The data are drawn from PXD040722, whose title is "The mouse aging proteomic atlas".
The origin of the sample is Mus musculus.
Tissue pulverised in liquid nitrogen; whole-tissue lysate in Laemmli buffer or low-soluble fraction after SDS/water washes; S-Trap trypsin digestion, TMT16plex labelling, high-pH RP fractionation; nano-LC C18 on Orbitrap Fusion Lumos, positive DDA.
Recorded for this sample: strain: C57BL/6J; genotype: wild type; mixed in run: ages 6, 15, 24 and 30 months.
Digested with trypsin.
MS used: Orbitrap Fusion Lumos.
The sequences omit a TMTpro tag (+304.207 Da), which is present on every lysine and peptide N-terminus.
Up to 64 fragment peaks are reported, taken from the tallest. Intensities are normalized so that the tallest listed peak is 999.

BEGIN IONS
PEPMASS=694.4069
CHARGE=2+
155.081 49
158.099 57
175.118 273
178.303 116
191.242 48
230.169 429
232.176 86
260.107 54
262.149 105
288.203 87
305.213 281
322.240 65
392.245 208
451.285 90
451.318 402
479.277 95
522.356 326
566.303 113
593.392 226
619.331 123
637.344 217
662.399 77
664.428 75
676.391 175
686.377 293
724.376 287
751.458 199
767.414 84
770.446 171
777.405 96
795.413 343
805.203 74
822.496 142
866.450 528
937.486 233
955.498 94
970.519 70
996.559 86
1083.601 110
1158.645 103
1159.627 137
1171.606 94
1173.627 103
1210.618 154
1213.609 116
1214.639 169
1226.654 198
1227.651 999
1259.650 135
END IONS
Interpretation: SSSASAAAK (very high, 99%)
Elemental formula: C46[13C]14H104N12[15N]4O20
Monoisotopic mass: 1386.7964 Da
Mass error: +2.1 ppm
Explained intensity: 47%
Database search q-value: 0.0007
Protein's organism: Mus musculus
Termini: one end was not made by the enzyme
Ion assignments: {"305.213": "cleaved tag", "392.245": "b_1", "451.285": "a_2", "451.318": "y_1", "479.277": "b_2", "522.356": "y_2", "566.303": "b_3", "593.392": "y_3", "619.331": "b_4-H2O", "637.344": "b_4", "664.428": "y_4", "724.376": "b_5", "751.458": "y_5", "767.414": "a_6", "777.405": "b_6-H2O", "795.413": "b_6", "822.496": "y_6", "866.450": "b_7", "937.486": "b_8", "996.559": "y_8"}